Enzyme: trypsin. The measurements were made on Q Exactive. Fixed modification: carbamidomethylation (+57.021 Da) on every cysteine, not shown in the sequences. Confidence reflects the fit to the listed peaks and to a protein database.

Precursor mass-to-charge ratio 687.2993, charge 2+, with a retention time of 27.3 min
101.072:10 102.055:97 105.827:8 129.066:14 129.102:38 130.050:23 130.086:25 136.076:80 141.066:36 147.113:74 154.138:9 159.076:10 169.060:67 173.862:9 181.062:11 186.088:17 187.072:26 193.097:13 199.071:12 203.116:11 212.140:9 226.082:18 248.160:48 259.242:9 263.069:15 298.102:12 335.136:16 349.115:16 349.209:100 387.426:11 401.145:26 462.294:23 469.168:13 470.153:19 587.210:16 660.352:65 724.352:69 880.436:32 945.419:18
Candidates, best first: {"EGENGYDM[+15.9949]ITTK": "very high, 99%"}
Modified residues: oxidation on M8
Elemental formula: C56H88N14O24S
Error: +1.7 ppm
Explained intensity: 65%
Bonds covered: 6 of 11
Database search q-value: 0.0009
Protein: Electron transfer flavoproteinalpha/beta-subunit (TPE_1252, S5ZMC3)
Protein positions: 164-175
Measured neutral mass: 1372.584 Da
Order not shown by the fragments: E1-G2, E3-Y6, D7-M8
Ion assignments: a1 at 102.055; y1-H2O at 129.102; y1-NH3 at 130.086; imm. Y at 136.076; y1 at 147.113; a2 at 159.076; b2-H2O at 169.060; b2 at 187.072; y2 at 248.160; int. DM[+15.9949] at 263.069; b3-H2O at 298.102; int. NGY at 335.136; y3 at 349.209; y4 at 462.294; b5-H2O at 469.168; b5-NH3 at 470.153; y6 at 724.352